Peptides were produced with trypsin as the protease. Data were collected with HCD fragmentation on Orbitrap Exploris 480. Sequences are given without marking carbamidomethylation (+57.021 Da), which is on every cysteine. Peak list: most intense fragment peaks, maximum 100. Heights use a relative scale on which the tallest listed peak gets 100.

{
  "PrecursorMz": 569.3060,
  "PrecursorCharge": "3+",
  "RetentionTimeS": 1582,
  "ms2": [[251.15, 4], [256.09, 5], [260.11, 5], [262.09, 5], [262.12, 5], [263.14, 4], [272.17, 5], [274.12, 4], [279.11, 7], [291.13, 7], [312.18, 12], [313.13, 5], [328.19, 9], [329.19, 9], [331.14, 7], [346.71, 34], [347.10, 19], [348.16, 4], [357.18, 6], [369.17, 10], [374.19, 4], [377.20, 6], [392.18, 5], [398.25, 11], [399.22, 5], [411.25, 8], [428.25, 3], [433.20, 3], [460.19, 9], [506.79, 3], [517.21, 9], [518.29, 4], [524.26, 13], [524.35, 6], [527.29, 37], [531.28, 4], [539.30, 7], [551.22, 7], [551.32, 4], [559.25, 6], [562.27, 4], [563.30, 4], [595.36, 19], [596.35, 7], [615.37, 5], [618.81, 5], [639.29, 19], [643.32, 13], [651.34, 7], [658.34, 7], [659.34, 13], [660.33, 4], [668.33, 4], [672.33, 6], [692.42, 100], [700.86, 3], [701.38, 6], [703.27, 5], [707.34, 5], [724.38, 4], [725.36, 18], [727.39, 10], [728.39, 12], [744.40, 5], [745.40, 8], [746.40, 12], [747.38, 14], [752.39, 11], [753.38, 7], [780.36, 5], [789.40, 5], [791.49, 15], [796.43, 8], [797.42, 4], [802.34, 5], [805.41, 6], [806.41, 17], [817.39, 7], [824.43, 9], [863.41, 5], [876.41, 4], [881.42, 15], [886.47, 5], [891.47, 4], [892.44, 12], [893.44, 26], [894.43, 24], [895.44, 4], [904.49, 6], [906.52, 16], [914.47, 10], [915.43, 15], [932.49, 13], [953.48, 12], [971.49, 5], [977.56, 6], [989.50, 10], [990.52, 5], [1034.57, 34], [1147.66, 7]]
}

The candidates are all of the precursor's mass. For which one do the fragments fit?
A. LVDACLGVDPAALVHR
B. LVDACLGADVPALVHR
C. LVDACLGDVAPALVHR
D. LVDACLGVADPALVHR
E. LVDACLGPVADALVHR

The answer is B, LVDACLGADVPALVHR. For the b and y ions, the match counts are 11 for A, 16 for B, 13 for C, 13 for D and 11 for E.

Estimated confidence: 99%
Peak assignments: 312.18 (y2), 411.25 (y3), 595.36 (y5), 692.42 (y6), 346.71 (y6++), 791.49 (y7), 906.52 (y8), 977.56 (y9), 1034.57 (y10), 1147.66 (y11), 747.38 (y14++), 328.19 (b3), 399.22 (b4), 559.25 (b5), 672.33 (b6), 915.43 (b9), 563.30 (precursor-H2O+++), 347.10 (int. DAC)